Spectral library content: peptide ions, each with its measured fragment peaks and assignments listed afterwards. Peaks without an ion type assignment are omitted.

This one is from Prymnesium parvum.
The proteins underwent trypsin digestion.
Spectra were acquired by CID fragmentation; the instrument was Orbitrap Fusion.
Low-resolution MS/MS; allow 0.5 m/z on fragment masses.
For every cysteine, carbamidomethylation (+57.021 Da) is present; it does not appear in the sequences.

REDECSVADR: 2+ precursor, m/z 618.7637
272.04/146 y2-H2O
274.21/228 y5^2
344.25/98 y3-NH3
384.01/97 b3-NH3
401.14/401 b3
530.20/138 b4
547.28/95 y5
609.94/1000 precursor-H2O^2
707.23/176 y6
836.30/313 y7
848.37/92 a7
876.30/110 b7
947.38/81 b8
951.51/85 y8
1062.48/865 b9
1080.54/167 y9
Confidence: secure, 99%

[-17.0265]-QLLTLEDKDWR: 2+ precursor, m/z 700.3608
344.23/52 y2-NH3
361.26/1000 y2
421.30/110 b4-H2O
439.28/71 b4
440.20/15 b4 iso1
476.30/35 y3
531.78/35 y8^2
534.32/65 b5-H2O
535.48/11 b5-H2O iso1
552.36/19 b5
604.29/85 y4
605.36/17 y4 iso1
691.43/53 precursor-H2O^2
719.33/72 y5
720.37/21 y5 iso1
848.43/95 y6
849.42/43 y6 iso1
961.48/45 y7
962.36/14 y7 iso1
1021.54/32 b9-H2O
1039.54/838 b9
1040.55/343 b9 iso1
1062.47/20 y8
Confidence: secure, 99%